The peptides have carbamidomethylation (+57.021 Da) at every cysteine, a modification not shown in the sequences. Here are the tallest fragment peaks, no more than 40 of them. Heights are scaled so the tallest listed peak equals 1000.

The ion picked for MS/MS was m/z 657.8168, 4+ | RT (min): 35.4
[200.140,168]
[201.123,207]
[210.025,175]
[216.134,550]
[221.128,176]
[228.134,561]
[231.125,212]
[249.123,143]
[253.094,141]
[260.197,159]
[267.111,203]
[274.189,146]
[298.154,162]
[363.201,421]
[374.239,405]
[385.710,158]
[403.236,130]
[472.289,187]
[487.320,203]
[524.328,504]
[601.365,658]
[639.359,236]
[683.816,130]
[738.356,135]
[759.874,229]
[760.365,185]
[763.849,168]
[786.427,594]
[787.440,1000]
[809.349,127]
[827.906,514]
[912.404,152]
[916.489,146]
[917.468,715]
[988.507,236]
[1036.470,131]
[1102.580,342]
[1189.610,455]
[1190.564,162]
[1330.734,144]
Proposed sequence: SKFTDDDKHDHLSWEWNLNIK
Match confidence: near certain
Mods: none | Calculated monoisotopic mass: 2627.2405 Da | Error: -0.9 ppm | Backbone bonds with an ion: 10 of 20 | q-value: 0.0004
Explained peaks:
ion	m/z
y6	787.440
y5	601.365
internal-NL	228.134
b2	216.134
y9	1189.610
b3	363.201
y3	374.239
y8	1102.580
internal-LS	201.123
y4	487.320
internal-FT-CO	221.128
internal-NL-CO	200.140
b13^2+	763.849
y2	260.197
y6-NH3^2+	385.710
b15-H2O^2+	912.404
y7	916.489
internal-FT	249.123
internal-HD	253.094

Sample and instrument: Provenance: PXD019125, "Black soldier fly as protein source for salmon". In terms of species, the sample is from Salmo salar. Conditions of this sample: material: skin mucus; time: 7 weeks of feeding. The protease here was trypsin. Fragmentation: HCD; instrument: Q Exactive.